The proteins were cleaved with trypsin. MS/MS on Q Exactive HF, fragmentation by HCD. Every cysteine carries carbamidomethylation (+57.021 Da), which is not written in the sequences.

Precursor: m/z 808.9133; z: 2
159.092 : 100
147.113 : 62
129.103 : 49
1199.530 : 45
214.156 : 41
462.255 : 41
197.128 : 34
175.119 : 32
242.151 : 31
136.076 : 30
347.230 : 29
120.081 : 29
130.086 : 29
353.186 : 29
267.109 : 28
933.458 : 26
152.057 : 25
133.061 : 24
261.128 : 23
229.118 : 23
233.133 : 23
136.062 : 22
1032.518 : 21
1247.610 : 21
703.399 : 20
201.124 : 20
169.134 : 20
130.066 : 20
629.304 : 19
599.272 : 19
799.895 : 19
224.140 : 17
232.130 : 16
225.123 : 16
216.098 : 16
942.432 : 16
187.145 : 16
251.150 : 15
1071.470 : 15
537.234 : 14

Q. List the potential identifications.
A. QLQSQVDDLQN(deam)SIK
Est. probability: 98%

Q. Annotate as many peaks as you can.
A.
- 147.113: y1
- 129.103: y1-H2O
- 214.156: a2
- 462.255: y4
- 242.151: b2
- 347.230: y3
- 130.086: y1-NH3
- 353.186: b3-NH3
- 933.458: y8
- 1032.518: y9
- 1247.610: y11
- 703.399: y6
- 799.895: precursor-H2O²⁺
- 224.140: b2-H2O
- 225.123: b2-NH3

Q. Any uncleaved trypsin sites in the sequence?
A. None present.

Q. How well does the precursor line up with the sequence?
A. Error in ppm: +4.2 (calculated m/z 808.9099).

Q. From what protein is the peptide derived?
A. Peroxisomal membrane protein PEX14 (prx-14, Q93930, Caenorhabditis elegans), residues 129 to 142.

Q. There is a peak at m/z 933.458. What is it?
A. Peak at m/z 933.458, assigned y8: the last 8 residues (DDLQNSIK), charge 1+.